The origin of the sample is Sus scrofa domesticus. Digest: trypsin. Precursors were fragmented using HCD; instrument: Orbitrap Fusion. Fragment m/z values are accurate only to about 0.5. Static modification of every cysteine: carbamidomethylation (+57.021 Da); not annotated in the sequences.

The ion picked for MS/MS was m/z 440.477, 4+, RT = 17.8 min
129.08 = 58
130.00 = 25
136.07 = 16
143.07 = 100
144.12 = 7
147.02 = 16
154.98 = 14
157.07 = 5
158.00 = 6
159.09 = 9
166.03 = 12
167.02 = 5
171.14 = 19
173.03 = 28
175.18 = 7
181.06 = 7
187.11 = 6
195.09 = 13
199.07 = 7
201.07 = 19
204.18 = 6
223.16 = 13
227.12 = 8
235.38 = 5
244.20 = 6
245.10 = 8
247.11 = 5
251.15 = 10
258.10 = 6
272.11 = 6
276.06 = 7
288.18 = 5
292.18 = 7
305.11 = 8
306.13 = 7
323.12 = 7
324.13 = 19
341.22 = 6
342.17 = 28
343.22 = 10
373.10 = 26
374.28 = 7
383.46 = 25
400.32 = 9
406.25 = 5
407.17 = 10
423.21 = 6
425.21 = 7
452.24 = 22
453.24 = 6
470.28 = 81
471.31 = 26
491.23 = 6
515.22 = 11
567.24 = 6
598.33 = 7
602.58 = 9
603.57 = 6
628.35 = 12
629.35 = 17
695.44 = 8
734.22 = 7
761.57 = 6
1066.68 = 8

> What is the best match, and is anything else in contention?
* AVAENAHGFTYKPPEK | secure

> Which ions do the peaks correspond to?
147.02: y1+; 276.06: y2+; 373.10: y3+; 187.11: y3++; 470.28: y4+; 598.33: y5+; 761.57: y6+; 1066.68: y9+; 602.58: y10++; 171.14: b2+; 129.08: y1-H2O+; 258.10: y2-H2O+; 452.24: y4-H2O+; 143.07: a2+; 136.07: immonium Y; 374.28: y3+ isotope; 471.31: y4+ isotope

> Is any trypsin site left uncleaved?
No missed sites.